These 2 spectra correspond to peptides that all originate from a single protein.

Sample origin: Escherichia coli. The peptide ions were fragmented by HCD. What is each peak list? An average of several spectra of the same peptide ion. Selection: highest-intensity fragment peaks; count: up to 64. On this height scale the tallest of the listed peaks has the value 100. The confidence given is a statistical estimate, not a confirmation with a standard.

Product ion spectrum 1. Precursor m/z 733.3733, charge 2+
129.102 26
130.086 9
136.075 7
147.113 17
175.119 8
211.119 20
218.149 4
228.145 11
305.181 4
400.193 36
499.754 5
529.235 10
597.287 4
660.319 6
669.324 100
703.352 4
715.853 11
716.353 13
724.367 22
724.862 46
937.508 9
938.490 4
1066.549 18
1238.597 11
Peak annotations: y1 +K at 147.113 | y2 +A at 218.149 | y3 +S at 305.181 | y5 +EY at 597.287 | y8 +ALR at 937.508 | y9 +E at 1066.549 | y11 +GD at 1238.597 | b2 +AR at 228.145 | b4 +GD at 400.193 | b5 +E at 529.235 | b9^2 at 499.754 | b12^2 +YSA at 660.319 | y1-H2O at 129.102 | y1-NH3 at 130.086 | b2-NH3 at 211.119 | prec-H2O^2 at 724.367 | prec-NH3^2 at 724.862 | imm(Y) at 136.075
Call: ARGDEALREYSAK (prob. 99%)

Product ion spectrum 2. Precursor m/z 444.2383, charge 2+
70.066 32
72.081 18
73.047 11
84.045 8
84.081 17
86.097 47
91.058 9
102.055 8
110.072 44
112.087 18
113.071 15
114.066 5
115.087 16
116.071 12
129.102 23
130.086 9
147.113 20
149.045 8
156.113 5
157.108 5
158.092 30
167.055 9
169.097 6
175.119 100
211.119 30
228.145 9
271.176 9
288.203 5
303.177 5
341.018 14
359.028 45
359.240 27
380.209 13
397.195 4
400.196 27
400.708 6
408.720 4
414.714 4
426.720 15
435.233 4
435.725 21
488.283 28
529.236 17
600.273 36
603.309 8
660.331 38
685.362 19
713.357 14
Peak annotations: y1 +R at 175.119 | y2 +L at 288.203 | y3 +A at 359.240 | y4 +E at 488.283 | y5 +D at 603.309 | y6 +G at 660.331 | y7^2 +R at 408.720 | b2 +AR at 228.145 | b4 +GD at 400.196 | b5 +E at 529.236 | b6 +A at 600.273 | b7 +L at 713.357 | y1-H2O at 157.108 | y1-NH3 at 158.092 | y2-NH3 at 271.176 | b2-NH3 at 211.119 | a7 at 685.362 | prec-H2O^2 at 435.233 | prec-NH3^2 at 435.725 | imm(E-H2O) at 84.045 | imm(L/I) at 86.097 | imm(E) at 102.055 | imm(R-NH3) at 112.087
Call: ARGDEALR (prob. 99%)

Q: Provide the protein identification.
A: Histidinol dehydrogenase (hisD, P06988).

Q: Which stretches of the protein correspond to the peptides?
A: ARGDEALR (45-52), ARGDEALREYSAK (45-57).

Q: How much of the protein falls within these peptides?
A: 13/434 residues (3%).